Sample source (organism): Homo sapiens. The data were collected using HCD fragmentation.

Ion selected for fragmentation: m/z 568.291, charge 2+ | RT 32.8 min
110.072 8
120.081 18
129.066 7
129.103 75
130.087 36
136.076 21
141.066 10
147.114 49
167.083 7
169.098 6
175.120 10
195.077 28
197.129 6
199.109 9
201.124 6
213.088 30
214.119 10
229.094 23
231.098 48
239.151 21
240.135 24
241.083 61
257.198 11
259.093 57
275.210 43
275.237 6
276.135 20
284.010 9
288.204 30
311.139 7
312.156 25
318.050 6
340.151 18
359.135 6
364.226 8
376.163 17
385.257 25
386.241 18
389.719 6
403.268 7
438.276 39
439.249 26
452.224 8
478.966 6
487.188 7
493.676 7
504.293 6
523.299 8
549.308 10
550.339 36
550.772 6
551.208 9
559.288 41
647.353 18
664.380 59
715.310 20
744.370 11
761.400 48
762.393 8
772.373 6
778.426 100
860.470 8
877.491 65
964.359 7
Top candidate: EEVNNFQKK
Match probability: 0.99
Calculated monoisotopic mass: 1134.5669 Da; Bond coverage: 7 of 8; Protein match: Septin-11 (SEPTIN11, Q9NVA2); Species: Homo sapiens
Peak labels: 120.081 -> immonium F; 129.103 -> y1-H2O; 130.087 -> y1-NH3; 147.114 -> y1; 214.119 -> internal VN; 229.094 -> internal NN; 231.098 -> a2; 241.083 -> b2-H2O; 257.198 -> y2-H2O; 259.093 -> b2; 275.210 -> y2; 276.135 -> internal FQ; 340.151 -> b3-H2O; 376.163 -> internal NNF; 385.257 -> y3-H2O; 386.241 -> y3-NH3; 389.719 -> y6++; 403.268 -> y3; 439.249 -> y7++; 550.339 -> y4; 559.288 -> precursor-H2O++; 647.353 -> y5-NH3; 664.380 -> y5; 715.310 -> b6-H2O; 761.400 -> y6-NH3; 778.426 -> y6; 860.470 -> y7-NH3; 877.491 -> y7